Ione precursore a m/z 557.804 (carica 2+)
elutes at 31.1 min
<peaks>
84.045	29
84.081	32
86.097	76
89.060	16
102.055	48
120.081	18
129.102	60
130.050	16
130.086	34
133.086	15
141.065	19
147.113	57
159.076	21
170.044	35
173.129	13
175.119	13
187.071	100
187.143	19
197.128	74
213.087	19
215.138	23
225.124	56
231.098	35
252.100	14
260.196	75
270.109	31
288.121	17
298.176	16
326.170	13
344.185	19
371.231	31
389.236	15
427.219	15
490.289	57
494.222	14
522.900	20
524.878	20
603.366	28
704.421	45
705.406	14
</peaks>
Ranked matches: {"(-17.03)-QLGETLTELK": "99%"}
PTMs: cyclisation to pyroglutamate on the N-terminus
Monoisotopic mass: 1113.5918 Da
Matched intensity: 78%
Bond coverage: 7 of 9
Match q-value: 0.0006
From protein: SRC kinase signaling inhibitor 1 (Srcin1, Q9QWI6)
Residues: 835-844
Species: Mus musculus
Measured neutral mass: 1113.593 Da
Residues the ladder does not order: Q1-L2, G3-E4
Explained peaks: 187.07 is internal GE; 86.10 is imm(L/I); 260.20 is y2; 197.13 is a2; 129.10 is y1-H2O; 490.29 is y4; 147.11 is y1; 225.12 is b2; 102.06 is imm(E); 704.42 is y6; 231.10 is internal ET; 130.09 is y1-NH3; 84.08 is imm(K-NH3); 270.11 is internal GET-H2O; 371.23 is y3-H2O; 84.05 is a1; 603.37 is y5; 215.14 is internal TL; 159.08 is internal GE-CO; 187.14 is internal TL-CO; 213.09 is internal ET-H2O; 288.12 is internal GET; 389.24 is y3; 494.22 is b5-H2O

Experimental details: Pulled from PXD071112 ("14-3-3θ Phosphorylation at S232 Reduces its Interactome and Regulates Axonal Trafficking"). The sample material stems from Mus musculus. The sample: material: cerebral cortex; genotype: 14-3-3θ S232A knock-in; sex: male; time: 3 months of age; extract: anti-14-3-3θ immunoprecipitation. Cleaved with trypsin. Instrument: LTQ Orbitrap Velos, HCD.